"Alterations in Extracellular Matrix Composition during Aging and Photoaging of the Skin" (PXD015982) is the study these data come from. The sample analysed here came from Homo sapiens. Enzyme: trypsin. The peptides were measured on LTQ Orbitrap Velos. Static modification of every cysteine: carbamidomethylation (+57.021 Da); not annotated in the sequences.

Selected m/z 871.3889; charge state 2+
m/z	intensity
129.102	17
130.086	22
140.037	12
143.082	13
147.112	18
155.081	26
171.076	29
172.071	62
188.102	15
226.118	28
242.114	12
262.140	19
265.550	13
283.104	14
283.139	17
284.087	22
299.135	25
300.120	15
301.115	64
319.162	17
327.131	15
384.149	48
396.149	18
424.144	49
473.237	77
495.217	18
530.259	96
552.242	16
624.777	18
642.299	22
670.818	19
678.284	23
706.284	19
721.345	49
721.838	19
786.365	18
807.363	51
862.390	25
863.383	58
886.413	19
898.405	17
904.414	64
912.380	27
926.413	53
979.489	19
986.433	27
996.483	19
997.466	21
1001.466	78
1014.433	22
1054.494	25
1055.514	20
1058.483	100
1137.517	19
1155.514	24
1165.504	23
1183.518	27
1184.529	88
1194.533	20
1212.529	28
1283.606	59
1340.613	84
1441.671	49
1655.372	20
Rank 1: none found